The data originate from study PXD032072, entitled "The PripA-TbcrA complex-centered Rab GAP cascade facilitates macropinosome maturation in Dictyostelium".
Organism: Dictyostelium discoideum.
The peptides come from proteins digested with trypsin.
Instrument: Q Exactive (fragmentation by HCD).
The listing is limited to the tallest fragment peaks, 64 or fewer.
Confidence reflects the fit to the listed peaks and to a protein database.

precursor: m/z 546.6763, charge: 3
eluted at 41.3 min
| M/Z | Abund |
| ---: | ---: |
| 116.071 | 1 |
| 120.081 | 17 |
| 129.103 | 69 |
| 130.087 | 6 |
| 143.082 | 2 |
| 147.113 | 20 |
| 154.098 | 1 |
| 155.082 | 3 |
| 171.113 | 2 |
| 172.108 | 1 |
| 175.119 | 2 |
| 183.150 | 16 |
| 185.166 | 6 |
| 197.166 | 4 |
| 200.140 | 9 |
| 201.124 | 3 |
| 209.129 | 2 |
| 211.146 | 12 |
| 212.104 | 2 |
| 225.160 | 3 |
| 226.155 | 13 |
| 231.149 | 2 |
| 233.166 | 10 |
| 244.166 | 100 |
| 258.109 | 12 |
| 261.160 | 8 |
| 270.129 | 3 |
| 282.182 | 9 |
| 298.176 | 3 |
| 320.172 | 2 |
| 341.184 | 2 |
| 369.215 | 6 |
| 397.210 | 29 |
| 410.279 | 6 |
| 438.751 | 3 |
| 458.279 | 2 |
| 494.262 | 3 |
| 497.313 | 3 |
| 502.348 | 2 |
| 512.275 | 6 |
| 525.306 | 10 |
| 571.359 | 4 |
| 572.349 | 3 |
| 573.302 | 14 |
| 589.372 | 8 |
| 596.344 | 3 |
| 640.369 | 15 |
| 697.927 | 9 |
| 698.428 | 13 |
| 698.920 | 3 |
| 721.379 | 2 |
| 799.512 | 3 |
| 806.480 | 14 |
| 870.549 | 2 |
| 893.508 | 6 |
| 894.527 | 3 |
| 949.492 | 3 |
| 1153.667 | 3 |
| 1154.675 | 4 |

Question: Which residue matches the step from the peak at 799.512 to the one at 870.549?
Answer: Gap 71.037: alanine (A), residue mass 71.037.

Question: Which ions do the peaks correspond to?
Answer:
y1 147.113
y2 244.166
y6 640.369
y13^2+ 698.920
b5 589.372
b7 799.512
b8 870.549
b13^2+ 697.927
y1-H2O 129.103
y1-NH3 130.087
y2-H2O 226.155
y3-H2O 341.184
y5-H2O 525.306
b2-NH3 225.160
b5-H2O 571.359
b5-NH3 572.349
internal-PIA 282.182
internal-LSP 298.176
internal-SPIA 369.215
internal-PLAD 397.210
internal-PIAK 410.279
internal-PLADP 494.262
immonium F 120.081
b13^2+ 13C 698.428

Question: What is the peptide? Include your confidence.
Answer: KLFLSPIAKPLADPK (99%)

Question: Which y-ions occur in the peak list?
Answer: y1, y2, y6 and y13.

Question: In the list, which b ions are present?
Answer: b5, b7, b8 and b13.

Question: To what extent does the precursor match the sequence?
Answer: Against the calculated m/z of 546.6711, the error is +9.4 ppm.

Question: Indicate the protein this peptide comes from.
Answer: H/ACA ribonucleoprotein complex subunit 2 (nola2, Q54H53), residues 13 to 27.